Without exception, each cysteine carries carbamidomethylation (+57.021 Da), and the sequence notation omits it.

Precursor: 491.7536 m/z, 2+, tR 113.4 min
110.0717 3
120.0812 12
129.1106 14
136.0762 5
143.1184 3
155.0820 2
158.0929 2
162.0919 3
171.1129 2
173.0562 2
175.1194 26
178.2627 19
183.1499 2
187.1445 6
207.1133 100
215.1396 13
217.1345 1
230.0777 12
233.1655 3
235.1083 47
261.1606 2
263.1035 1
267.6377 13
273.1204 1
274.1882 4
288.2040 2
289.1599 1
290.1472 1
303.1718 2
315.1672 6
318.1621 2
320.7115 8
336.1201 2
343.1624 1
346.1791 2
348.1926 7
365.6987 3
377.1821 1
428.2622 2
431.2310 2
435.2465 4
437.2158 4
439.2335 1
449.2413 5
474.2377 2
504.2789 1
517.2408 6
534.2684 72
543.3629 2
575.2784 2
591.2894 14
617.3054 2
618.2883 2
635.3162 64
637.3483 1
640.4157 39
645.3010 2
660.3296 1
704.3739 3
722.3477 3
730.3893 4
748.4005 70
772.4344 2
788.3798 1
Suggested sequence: SFITPFDR
Confidence in the match: secure
PTMs: none
Calculated monoisotopic mass: 981.4920 Da
Backbone bonds with an ion: 6 of 7
Protein's organism: Rhizobium etli
Fragment matches:
110.0717 3 none
120.0812 12 imm(F)
129.1106 14 none
136.0762 5 none
143.1184 3 none
155.0820 2 none
158.0929 2 y1-NH3
162.0919 3 none
171.1129 2 none
173.0562 2 none
175.1194 26 y1
178.2627 19 none
183.1499 2 none
187.1445 6 internal-IT-CO
207.1133 100 a2
215.1396 13 internal-IT
217.1345 1 none
230.0777 12 none
233.1655 3 internal-FI-CO
235.1083 47 b2
261.1606 2 internal-FI
263.1035 1 internal-FD
267.6377 13 y4 2+
273.1204 1 y2-NH3
274.1882 4 none
288.2040 2 none
289.1599 1 none
290.1472 1 y2
303.1718 2 none
315.1672 6 none
318.1621 2 y5 2+
320.7115 8 none
336.1201 2 none
343.1624 1 none
346.1791 2 internal-TPF
348.1926 7 b3
365.6987 3 y6-H2O 2+
377.1821 1 none
428.2622 2 none
431.2310 2 b4-H2O
435.2465 4 none
437.2158 4 y3
439.2335 1 y7-H2O 2+
449.2413 5 b4
474.2377 2 none
504.2789 1 none
517.2408 6 y4-NH3
534.2684 72 y4
543.3629 2 none
575.2784 2 none
591.2894 14 none
617.3054 2 y5-H2O
618.2883 2 y5-NH3
635.3162 64 y5
637.3483 1 none
640.4157 39 none
645.3010 2 none
660.3296 1 none
704.3739 3 none
722.3477 3 none
730.3893 4 y6-H2O
748.4005 70 y6
772.4344 2 none
788.3798 1 none
Further peaks fit a co-eluting peptide: DGGIPGVVLR (2+, m/z 491.79): b2 173.0562, b3 230.0777, y2 288.2040, b4 343.1624, y5 543.3629, y6 640.4157

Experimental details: The biological source of the sample is Rhizobium etli CFN 42. Proteolytic enzyme: trypsin. Which instrument and fragmentation? LTQ and HCD.